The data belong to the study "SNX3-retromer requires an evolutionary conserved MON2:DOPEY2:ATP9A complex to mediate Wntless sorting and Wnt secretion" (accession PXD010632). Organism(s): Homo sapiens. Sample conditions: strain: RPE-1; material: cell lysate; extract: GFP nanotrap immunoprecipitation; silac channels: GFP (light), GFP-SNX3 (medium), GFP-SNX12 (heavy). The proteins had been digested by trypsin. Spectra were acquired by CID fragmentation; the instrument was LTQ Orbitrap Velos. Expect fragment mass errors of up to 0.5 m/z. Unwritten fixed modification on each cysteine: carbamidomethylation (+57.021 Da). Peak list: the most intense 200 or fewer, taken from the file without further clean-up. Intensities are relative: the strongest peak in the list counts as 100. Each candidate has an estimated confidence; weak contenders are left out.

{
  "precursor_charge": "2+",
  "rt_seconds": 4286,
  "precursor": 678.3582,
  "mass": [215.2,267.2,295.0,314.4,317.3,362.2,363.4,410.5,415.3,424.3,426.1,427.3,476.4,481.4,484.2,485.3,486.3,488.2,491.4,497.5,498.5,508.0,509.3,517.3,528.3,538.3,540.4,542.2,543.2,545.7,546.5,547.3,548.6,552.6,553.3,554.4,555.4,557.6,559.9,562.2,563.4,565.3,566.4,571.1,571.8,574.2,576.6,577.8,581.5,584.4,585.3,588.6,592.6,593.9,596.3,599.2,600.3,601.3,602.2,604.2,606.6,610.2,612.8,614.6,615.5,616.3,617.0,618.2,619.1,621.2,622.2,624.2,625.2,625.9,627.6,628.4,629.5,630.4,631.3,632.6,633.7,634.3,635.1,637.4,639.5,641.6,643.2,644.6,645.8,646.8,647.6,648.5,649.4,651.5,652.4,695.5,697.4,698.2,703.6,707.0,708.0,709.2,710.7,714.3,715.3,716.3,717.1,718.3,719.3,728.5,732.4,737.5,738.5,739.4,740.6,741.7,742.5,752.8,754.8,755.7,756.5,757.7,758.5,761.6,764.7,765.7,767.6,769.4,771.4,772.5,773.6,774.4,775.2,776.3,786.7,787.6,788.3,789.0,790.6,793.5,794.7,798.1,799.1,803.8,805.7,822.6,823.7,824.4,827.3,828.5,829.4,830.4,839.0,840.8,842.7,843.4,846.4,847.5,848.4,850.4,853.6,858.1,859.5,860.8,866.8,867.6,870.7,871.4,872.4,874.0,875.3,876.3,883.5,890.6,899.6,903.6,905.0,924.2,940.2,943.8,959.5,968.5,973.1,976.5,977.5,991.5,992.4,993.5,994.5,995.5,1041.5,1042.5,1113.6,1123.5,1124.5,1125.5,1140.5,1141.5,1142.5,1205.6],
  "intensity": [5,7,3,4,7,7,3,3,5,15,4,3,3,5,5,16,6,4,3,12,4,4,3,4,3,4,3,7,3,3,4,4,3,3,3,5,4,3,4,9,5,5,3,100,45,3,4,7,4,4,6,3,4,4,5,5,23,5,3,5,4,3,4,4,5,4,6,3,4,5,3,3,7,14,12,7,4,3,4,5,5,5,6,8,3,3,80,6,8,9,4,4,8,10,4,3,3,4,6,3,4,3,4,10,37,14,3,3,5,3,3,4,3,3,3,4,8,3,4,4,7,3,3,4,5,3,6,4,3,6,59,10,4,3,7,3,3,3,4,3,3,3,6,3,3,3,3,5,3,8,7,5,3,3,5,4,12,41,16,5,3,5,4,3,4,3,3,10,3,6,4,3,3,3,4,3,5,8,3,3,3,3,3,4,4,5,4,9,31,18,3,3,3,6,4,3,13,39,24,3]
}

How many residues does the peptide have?
Number of residues: 11.

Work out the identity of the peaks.
485.3 is y4, 600.3 is y5 +D, 715.3 is y6 +D, 847.5 is y7 +K[+4.0251], 424.3 is y7++, 994.5 is y8 +F, 1141.5 is y9 +F, 571.1 is y9++, 215.2 is b2 +TI, 362.2 is b3 +F, 509.3 is b4 +F, 756.5 is b6 +K[+4.0251]D, 871.4 is b7 +D, 1205.6 is b10 +GNY, 976.5 is y8-H2O, 562.2 is y9-H2O++, 486.3 is y4 isotope, 601.3 is y5 isotope, 716.3 is y6 isotope, 757.7 is b6 isotope, 848.4 is y7 isotope, 872.4 is b7 isotope, 995.5 is y8 isotope, 1142.5 is y9 isotope

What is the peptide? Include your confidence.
{"TIFFK[+4.0251]DDGNYK[+4.0251]": "99%"}

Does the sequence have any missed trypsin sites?
There are none.

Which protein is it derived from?
Green fluorescent protein (GFP, P42212, Aequorea victoria), residues 97 to 107.

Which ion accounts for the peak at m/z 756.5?
Assignment for m/z 756.5: b6, i.e. the first 6 residues (TIFFKD), charge 1+.